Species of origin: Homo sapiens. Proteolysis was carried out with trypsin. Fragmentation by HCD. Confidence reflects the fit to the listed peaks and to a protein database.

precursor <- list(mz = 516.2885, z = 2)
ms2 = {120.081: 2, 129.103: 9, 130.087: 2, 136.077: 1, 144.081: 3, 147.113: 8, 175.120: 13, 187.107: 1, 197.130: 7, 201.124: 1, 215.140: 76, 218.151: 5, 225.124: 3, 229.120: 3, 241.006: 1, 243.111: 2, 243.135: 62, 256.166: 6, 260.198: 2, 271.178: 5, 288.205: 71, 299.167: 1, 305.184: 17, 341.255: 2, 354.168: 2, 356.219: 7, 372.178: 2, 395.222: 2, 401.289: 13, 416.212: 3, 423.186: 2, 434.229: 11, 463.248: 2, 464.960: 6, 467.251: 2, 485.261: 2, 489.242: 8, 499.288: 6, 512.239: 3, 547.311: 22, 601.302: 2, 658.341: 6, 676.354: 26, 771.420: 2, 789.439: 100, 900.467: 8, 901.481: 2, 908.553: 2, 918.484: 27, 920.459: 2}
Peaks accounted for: 129.10: y_1-18, 130.09: y_1-17, 147.11: y_1, 201.12: y_2-17, 215.14: a_2, 218.15: y_2, 225.12: b_2-18, 243.14: b_2, 305.18: y_3, 354.17: int. ELE-18, 356.22: b_3, 372.18: int. ELE, 395.22: y_7(2+), 416.21: y_4-18, 434.23: y_4, 467.25: b_4-18, 485.26: b_4, 547.31: y_5, 658.34: y_6-18, 676.35: y_6, 771.42: y_7-18, 789.44: y_7, 900.47: y_8-18, 918.48: y_8
Proposed peptide: LELELESAK
P(correct): 0.99
Modified residues: none
Molecular formula: C45H78N10O17
Theoretical neutral mass: 1030.5546 Da
Share of listed intensity explained: 71%
From protein: Synaptonemal complex protein 1 (SYCP1, Q15431)
Position in protein: 646-654
Organism: Homo sapiens
Observed mass: 1030.562 Da
Stretches of unproven order: none